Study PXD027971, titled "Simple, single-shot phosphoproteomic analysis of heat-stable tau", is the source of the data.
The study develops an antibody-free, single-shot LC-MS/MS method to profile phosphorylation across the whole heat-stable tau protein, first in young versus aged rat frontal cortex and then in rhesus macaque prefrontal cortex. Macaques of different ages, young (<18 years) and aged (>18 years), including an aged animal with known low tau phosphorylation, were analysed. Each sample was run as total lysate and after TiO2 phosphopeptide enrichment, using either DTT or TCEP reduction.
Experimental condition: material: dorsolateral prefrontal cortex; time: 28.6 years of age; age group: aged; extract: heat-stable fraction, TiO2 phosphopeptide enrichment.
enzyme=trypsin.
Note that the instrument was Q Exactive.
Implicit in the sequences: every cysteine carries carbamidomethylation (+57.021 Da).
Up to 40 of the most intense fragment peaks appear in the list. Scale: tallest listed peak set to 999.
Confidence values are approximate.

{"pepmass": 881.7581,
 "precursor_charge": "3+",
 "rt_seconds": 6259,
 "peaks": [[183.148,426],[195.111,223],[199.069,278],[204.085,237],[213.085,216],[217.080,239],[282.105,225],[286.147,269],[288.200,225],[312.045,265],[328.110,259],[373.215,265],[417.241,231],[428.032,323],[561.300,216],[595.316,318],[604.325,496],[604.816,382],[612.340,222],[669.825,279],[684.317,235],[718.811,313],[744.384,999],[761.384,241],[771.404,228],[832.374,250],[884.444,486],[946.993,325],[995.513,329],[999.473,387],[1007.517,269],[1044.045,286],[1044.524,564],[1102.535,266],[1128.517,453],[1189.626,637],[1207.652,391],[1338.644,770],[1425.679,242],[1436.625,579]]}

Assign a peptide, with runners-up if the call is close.
ERPKTPPSNLSPIEDAS[Phospho]PTEELR
Certainty: secure

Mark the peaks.
PP internal 195.111
b2 286.147
y2 288.200
y3 417.241
b5-NH3 595.316
b11²⁺ 604.325
b5 612.340
y12-H3PO4²⁺ 669.825
y12²⁺ 718.811
y6 744.384
y8-H3PO4 884.444
y9-H3PO4 999.473
b9 1007.517
y10-H3PO4 1128.517
b11-H2O 1189.626
b11 1207.652
y12-H3PO4 1338.644
y13-H3PO4 1425.679
y12 1436.625